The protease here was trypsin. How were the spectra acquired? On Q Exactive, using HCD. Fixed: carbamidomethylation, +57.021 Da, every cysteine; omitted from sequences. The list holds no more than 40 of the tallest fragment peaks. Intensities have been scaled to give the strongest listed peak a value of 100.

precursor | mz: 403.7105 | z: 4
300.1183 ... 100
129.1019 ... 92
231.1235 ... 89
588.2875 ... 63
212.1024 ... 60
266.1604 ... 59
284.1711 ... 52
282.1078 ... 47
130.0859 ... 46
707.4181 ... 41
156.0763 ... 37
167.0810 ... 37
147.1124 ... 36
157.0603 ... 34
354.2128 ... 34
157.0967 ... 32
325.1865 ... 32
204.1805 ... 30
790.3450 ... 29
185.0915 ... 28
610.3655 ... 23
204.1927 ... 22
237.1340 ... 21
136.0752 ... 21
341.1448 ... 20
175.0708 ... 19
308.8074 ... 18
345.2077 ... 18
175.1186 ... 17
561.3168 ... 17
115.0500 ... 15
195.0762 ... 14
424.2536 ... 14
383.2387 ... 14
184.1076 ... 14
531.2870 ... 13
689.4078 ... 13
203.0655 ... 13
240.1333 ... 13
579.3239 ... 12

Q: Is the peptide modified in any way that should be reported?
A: No, none to report.

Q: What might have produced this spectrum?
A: PSDPNEKHPNLVHK (high, 99%)

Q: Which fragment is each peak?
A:
| m/z | ion |
|---|---|
| 129.1019 | y1-18 |
| 130.0859 | y1-17 |
| 147.1124 | y1 |
| 157.0967 | a2 |
| 167.0810 | b2-18 |
| 185.0915 | b2 |
| 266.1604 | y2-18 |
| 282.1078 | b3-18 |
| 284.1711 | y2 |
| 300.1183 | b3 |
| 325.1865 | int. PNL |
| 341.1448 | int. PNE |
| 354.2128 | y6^2+ |
| 383.2387 | y3 |
| 424.2536 | int. PNLV |
| 561.3168 | int. PNLVH |
| 610.3655 | y5 |
| 707.4181 | y6 |

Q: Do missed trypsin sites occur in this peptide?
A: 1; cleavage was missed after K7.